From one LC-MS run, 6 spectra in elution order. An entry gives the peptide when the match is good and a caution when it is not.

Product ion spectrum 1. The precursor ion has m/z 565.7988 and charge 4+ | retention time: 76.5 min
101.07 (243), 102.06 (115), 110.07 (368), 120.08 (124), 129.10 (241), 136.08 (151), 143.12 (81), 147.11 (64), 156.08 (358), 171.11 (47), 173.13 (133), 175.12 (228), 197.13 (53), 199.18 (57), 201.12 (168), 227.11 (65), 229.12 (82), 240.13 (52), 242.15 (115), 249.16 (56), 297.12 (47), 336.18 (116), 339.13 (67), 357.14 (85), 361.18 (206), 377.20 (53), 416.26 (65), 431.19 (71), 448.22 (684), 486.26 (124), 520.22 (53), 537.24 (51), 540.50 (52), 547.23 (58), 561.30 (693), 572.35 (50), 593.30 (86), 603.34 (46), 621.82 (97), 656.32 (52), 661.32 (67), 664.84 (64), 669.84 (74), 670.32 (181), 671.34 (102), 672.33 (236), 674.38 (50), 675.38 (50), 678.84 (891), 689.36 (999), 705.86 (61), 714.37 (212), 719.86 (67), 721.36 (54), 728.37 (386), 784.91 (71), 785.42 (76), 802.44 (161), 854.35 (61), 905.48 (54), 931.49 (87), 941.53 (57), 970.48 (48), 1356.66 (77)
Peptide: KEEVKVEVEDGNVLQISGER at M+3, probability 99%
PTMs: none; Bonds covered: 11 of 19
Fragment matches:
101.07 243 Imm-Q
102.06 115 Imm-E
110.07 368 unassigned
120.08 124 unassigned
129.10 241 unassigned
136.08 151 unassigned
143.12 81 unassigned
147.11 64 unassigned
156.08 358 unassigned
171.11 47 unassigned
173.13 133 internal-IS-28
175.12 228 y1
197.13 53 unassigned
199.18 57 unassigned
201.12 168 internal-IS
227.11 65 unassigned
229.12 82 internal-EV
240.13 52 b2-18
242.15 115 internal-LQ
249.16 56 unassigned
297.12 47 unassigned
336.18 116 y6-18(2+)
339.13 67 unassigned
357.14 85 unassigned
361.18 206 y3
377.20 53 unassigned
416.26 65 unassigned
431.19 71 y4-17
448.22 684 y4
486.26 124 b4
520.22 53 unassigned
537.24 51 unassigned
540.50 52 unassigned
547.23 58 unassigned
561.30 693 y5
572.35 50 unassigned
593.30 86 b10(2+)
603.34 46 unassigned
621.82 97 b11(2+)
656.32 52 unassigned
661.32 67 unassigned
664.84 64 unassigned
669.84 74 b12-18(2+)
670.32 181 b12-17(2+)
671.34 102 y6-18
672.33 236 y6-17
674.38 50 unassigned
675.38 50 unassigned
678.84 891 b12(2+)
689.36 999 y6
705.86 61 unassigned
714.37 212 unassigned
719.86 67 b13-17(2+)
721.36 54 unassigned
728.37 386 b13(2+)
784.91 71 b14(2+)
785.42 76 y7-17
802.44 161 y7
854.35 61 unassigned
905.48 54 b16(2+)
931.49 87 unassigned
941.53 57 b8
970.48 48 unassigned
1356.66 77 b12

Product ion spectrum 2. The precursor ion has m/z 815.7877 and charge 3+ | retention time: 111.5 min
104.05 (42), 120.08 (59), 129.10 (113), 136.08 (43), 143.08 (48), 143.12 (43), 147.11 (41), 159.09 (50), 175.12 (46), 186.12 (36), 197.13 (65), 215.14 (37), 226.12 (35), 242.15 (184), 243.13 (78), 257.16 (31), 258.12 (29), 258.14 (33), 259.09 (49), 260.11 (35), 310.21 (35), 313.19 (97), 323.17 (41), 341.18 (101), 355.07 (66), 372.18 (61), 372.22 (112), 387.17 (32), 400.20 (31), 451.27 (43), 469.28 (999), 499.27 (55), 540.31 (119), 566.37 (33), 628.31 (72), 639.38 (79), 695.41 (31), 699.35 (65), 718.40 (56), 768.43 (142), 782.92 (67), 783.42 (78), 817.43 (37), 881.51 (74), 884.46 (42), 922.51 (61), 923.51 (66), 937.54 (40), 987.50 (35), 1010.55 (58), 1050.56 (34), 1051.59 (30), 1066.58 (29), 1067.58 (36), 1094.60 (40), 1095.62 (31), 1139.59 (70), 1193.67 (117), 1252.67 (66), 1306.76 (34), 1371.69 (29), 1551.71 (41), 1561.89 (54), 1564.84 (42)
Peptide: AAVAWEAGKPLVIEEVE[Methyl]VAPPQK, probability 20%; else AAVAWEAGKPLVIEE[Methyl]VEVAPPQK, probability 10%
Fragment matches under the best match:
104.05 42 unassigned
120.08 59 unassigned
129.10 113 y1-18
136.08 43 unassigned
143.08 48 b2
143.12 43 unassigned
147.11 41 y1
159.09 50 Imm-W
175.12 46 unassigned
186.12 36 internal-GK
197.13 65 unassigned
215.14 37 internal-IE-28
226.12 35 internal-PQ
242.15 184 b3
243.13 78 internal-IE
257.16 31 y2-18
258.12 29 internal-AW
258.14 33 y2-17
259.09 49 internal-EE
260.11 35 unassigned
310.21 35 internal-PLV
313.19 97 b4
323.17 41 internal-PPQ
341.18 101 unassigned
355.07 66 unassigned
372.18 61 internal-IEE
372.22 112 y3
387.17 32 internal-AWE
400.20 31 unassigned
451.27 43 y4-18
469.28 999 y4
499.27 55 b5
540.31 119 y5
566.37 33 unassigned
628.31 72 b6
639.38 79 y6
695.41 31 unassigned
699.35 65 b7
718.40 56 b14(2+)
768.43 142 y21(3+)
782.92 67 b15(2+)
783.42 78 b15(2+) 13C
817.43 37 unassigned
881.51 74 y8
884.46 42 b9
922.51 61 unassigned
923.51 66 unassigned
937.54 40 unassigned
987.50 35 unassigned
1010.55 58 y9
1050.56 34 unassigned
1051.59 30 unassigned
1066.58 29 unassigned
1067.58 36 unassigned
1094.60 40 b11
1095.62 31 unassigned
1139.59 70 y10
1193.67 117 b12
1252.67 66 y11
1306.76 34 b13
1371.69 29 unassigned
1551.71 41 unassigned
1561.89 54 y14
1564.84 42 b15

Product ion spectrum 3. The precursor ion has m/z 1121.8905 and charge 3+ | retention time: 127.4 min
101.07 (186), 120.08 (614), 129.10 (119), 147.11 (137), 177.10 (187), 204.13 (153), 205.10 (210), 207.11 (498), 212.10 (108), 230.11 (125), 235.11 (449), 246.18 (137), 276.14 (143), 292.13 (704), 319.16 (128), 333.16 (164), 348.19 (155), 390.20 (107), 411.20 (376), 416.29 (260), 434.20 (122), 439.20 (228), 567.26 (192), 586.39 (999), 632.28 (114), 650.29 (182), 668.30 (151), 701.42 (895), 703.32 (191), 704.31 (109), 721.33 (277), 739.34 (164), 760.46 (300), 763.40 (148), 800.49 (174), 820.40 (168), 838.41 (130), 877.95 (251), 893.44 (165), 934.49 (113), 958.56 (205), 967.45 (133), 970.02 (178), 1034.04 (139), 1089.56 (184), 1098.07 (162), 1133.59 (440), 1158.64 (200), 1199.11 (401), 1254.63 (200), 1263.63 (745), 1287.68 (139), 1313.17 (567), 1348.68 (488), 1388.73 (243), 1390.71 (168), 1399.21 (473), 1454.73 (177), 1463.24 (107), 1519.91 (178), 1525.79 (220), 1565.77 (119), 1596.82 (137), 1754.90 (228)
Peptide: SFGFQTAVEMAQEAISAAHVEAESAVN[Deamidated]GIGLVK at M+1, probability 90%
PTMs: deamidation on N27; Bonds covered: 17 of 32
Fragment matches:
101.07 186 Imm-Q
120.08 614 Imm-F
129.10 119 y1-18
147.11 137 y1
177.10 187 internal-FG-28
204.13 153 unassigned
205.10 210 internal-FG
207.11 498 a2
212.10 108 internal-QT-18
230.11 125 internal-QT
235.11 449 b2
246.18 137 y2
276.14 143 internal-FQ
292.13 704 b3
319.16 128 unassigned
333.16 164 internal-GFQ
348.19 155 unassigned
390.20 107 unassigned
411.20 376 a4
416.29 260 y4
434.20 122 internal-GFQT
439.20 228 b4
567.26 192 b5
586.39 999 y6
632.28 114 unassigned
650.29 182 b6-18
668.30 151 b6
701.42 895 y7
703.32 191 unassigned
704.31 109 unassigned
721.33 277 b7-18
739.34 164 b7
760.46 300 unassigned
763.40 148 unassigned
800.49 174 y8
820.40 168 b8-18
838.41 130 b8
877.95 251 unassigned
893.44 165 unassigned
934.49 113 unassigned
958.56 205 y10
967.45 133 b9
970.02 178 unassigned
1034.04 139 unassigned
1089.56 184 unassigned
1098.07 162 unassigned
1133.59 440 unassigned
1158.64 200 y12
1199.11 401 unassigned
1254.63 200 y25-17(2+)
1263.63 745 unassigned
1287.68 139 y13
1313.17 567 unassigned
1348.68 488 unassigned
1388.73 243 unassigned
1390.71 168 unassigned
1399.21 473 unassigned
1454.73 177 unassigned
1463.24 107 unassigned
1519.91 178 unassigned
1525.79 220 unassigned
1565.77 119 unassigned
1596.82 137 unassigned
1754.90 228 unassigned

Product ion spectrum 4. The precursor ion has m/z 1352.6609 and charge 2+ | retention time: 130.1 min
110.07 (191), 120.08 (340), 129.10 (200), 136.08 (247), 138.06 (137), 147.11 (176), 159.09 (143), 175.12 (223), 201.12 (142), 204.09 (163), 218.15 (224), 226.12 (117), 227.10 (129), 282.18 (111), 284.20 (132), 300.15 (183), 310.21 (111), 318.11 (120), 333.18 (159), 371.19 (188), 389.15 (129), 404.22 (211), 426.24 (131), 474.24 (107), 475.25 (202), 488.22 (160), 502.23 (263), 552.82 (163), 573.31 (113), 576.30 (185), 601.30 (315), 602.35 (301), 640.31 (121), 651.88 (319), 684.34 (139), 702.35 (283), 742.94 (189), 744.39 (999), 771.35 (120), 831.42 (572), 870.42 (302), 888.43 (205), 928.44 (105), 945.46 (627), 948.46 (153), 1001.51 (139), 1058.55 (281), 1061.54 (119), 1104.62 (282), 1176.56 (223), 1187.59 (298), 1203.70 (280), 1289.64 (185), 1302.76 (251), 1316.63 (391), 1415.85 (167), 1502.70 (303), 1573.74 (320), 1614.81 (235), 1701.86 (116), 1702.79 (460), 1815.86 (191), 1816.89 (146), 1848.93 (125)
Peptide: LADAMVTWIEAWDELN[Deamidated]PPTKDSAK at M+2, probability 80%; else LADAMVTWIEAWDELNPPTKDSAK at M+3, probability 10%
Fragment matches under the best match:
110.07 191 unassigned
120.08 340 unassigned
129.10 200 y1-18
136.08 247 unassigned
138.06 137 unassigned
147.11 176 y1
159.09 143 Imm-W
175.12 223 unassigned
201.12 142 y2-17
204.09 163 unassigned
218.15 224 y2
226.12 117 unassigned
227.10 129 unassigned
282.18 111 unassigned
284.20 132 unassigned
300.15 183 b3
310.21 111 unassigned
318.11 120 internal-DAM
333.18 159 unassigned
371.19 188 b4
389.15 129 internal-ADAM
404.22 211 unassigned
426.24 131 unassigned
474.24 107 a5
475.25 202 unassigned
488.22 160 unassigned
502.23 263 b5
552.82 163 unassigned
573.31 113 a6
576.30 185 unassigned
601.30 315 b6
602.35 301 unassigned
640.31 121 unassigned
651.88 319 unassigned
684.34 139 b7-18
702.35 283 b7
742.94 189 unassigned
744.39 999 unassigned
771.35 120 unassigned
831.42 572 unassigned
870.42 302 b8-18
888.43 205 b8
928.44 105 unassigned
945.46 627 unassigned
948.46 153 unassigned
1001.51 139 b9
1058.55 281 unassigned
1061.54 119 unassigned
1104.62 282 unassigned
1176.56 223 unassigned
1187.59 298 unassigned
1203.70 280 unassigned
1289.64 185 unassigned
1302.76 251 unassigned
1316.63 391 unassigned
1415.85 167 unassigned
1502.70 303 b13
1573.74 320 unassigned
1614.81 235 unassigned
1701.86 116 unassigned
1702.79 460 unassigned
1815.86 191 unassigned
1816.89 146 unassigned
1848.93 125 unassigned

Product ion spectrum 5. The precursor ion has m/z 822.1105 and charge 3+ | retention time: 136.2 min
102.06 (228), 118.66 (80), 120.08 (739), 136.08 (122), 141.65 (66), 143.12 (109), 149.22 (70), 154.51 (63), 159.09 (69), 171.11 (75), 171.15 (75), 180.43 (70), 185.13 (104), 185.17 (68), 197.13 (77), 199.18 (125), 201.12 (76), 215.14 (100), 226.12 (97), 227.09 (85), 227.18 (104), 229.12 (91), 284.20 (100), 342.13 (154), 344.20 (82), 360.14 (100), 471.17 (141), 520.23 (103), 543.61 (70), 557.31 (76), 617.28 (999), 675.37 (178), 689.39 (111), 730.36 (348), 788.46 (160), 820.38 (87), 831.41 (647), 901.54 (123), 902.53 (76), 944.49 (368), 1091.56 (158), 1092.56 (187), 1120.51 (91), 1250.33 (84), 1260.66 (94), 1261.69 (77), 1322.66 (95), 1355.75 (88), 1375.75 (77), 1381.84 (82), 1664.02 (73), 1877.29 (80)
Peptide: no peptide assigned

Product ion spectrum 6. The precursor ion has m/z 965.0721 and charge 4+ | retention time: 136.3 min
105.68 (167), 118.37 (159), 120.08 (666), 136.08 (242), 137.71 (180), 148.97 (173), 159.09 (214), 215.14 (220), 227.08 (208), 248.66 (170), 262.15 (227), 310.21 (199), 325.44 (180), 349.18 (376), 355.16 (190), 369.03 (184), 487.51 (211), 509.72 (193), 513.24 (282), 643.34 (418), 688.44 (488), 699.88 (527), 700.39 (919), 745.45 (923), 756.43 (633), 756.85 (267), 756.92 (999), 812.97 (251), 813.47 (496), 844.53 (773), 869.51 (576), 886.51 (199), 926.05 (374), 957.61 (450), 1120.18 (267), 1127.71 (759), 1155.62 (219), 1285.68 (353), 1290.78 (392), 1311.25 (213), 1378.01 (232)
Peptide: ANAQQPKLFVGMILILIFAEALALYGLIVGIILSSR at M+1, probability 90%
PTMs: none; Bonds covered: 15 of 35
Fragment matches:
105.68 167 unassigned
118.37 159 unassigned
120.08 666 Imm-F
136.08 242 Imm-Y
137.71 180 unassigned
148.97 173 unassigned
159.09 214 unassigned
215.14 220 unassigned
227.08 208 unassigned
248.66 170 unassigned
262.15 227 y2
310.21 199 unassigned
325.44 180 unassigned
349.18 376 y3
355.16 190 unassigned
369.03 184 unassigned
487.51 211 unassigned
509.72 193 unassigned
513.24 282 b5
643.34 418 b12(2+)
688.44 488 y6
699.88 527 b13(2+)
700.39 919 b13(2+) 13C
745.45 923 y7
756.43 633 b14(2+)
756.85 267 unassigned
756.92 999 b14(2+) 13C
812.97 251 b15(2+)
813.47 496 b15(2+) 13C
844.53 773 y8
869.51 576 b16(2+)
886.51 199 unassigned
926.05 374 b17(2+)
957.61 450 y9
1120.18 267 unassigned
1127.71 759 y11
1155.62 219 unassigned
1285.68 353 b12
1290.78 392 y12
1311.25 213 unassigned
1378.01 232 unassigned

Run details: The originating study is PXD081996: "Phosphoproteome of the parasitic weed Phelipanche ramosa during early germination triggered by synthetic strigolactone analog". Experimental condition: organism: Phelipanche ramosa; material: seeds. Digest: trypsin. Peptides were fragmented with HCD and the spectra were recorded on Orbitrap Exploris 240.